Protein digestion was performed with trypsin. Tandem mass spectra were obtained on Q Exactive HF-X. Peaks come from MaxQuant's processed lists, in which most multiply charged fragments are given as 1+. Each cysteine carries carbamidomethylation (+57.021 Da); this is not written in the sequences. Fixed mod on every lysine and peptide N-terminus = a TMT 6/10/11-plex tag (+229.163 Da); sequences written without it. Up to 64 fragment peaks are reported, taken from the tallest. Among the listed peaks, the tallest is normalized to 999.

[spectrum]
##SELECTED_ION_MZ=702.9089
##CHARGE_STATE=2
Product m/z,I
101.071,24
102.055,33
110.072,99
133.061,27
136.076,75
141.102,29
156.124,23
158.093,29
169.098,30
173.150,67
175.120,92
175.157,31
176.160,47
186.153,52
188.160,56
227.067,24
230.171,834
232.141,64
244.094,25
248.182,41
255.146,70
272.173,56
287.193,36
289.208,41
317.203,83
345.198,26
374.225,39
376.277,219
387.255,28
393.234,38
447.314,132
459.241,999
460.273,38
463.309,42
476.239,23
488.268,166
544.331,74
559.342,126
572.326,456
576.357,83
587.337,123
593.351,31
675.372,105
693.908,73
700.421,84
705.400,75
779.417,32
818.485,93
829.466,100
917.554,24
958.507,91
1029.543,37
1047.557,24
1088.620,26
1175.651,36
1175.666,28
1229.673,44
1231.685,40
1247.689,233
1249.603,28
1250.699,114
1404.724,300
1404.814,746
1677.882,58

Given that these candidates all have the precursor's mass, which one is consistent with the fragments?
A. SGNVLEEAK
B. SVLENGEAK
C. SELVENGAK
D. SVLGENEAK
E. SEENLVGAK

Best fit: A
Matched b and y ions: 15 for A, 8 for B, 6 for C, 8 for D and 6 for E.

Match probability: 99%
Ion assignments: 230.171 -> cleaved tag; 1404.814 -> p; 376.277 -> y1; 488.268 -> b3; 447.314 -> y2; 559.342 -> a4; 587.337 -> b4; 829.466 -> b6; 818.485 -> y5; 958.507 -> b7; 700.421 -> b5; 576.357 -> y3; 317.203 -> b1; 705.400 -> y4; 693.908 -> p-H2O(2+); 289.208 -> a1; 374.225 -> b2; 460.273 -> a3; 1029.543 -> b8; 102.055 -> imm. E; 1088.620 -> y8; 917.554 -> y6